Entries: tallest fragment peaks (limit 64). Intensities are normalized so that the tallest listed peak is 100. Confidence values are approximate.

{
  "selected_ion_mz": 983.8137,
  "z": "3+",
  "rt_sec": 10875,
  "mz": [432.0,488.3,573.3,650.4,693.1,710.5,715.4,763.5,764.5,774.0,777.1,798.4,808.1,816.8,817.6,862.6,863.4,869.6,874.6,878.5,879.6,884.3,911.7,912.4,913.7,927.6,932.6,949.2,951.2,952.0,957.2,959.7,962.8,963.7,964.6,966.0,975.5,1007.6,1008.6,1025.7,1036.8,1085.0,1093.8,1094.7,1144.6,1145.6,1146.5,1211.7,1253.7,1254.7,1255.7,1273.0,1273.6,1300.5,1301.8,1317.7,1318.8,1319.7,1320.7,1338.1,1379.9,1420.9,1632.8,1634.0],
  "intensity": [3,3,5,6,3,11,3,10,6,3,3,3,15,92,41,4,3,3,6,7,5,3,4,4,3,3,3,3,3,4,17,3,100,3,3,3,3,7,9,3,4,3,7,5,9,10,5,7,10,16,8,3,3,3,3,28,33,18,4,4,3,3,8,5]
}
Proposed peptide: (+229.16)-EIENM(+15.99)ILNDPDFQ(+0.98)HEDLNFLTR (uncertain, 50%); else (+229.16)-EIENM(+15.99)ILNDPDFQHEDLN(+0.98)FLTR (outside chance, 20%)
Annotation (top candidate): y5+ 650.4 | y6+ 763.5 | y7+ 878.5 | y8+ 1007.6 | y9+ 1144.6 | y10+ 1273.6 | y11+ 1420.9 | y13+ 1632.8 | y13++ 816.8 | y14++ 874.6 | b4+ 715.4 | b5+ 862.6 | b6+ 975.5 | b9+ 1317.7 | y13-H2O++ 808.1 | y6+ isotope 764.5 | y13+ isotope 1634.0

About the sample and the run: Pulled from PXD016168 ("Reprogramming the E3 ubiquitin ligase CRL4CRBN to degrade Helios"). Sample: Homo sapiens. Sample conditions: run type: fraction series; strain: Jurkat; material: cells; health: T-cell acute lymphoblastic leukemia cell line; time: 4 hours; tmt channels: vehicle (DMSO) x3, ALV1 1 µM, ALV2 1 µM; fraction: 11. The protease here was trypsin. The mass spectrometer used was Orbitrap Fusion Lumos, with CID as the fragmentation method. Fragment masses are of low resolution, good to about 0.5 m/z.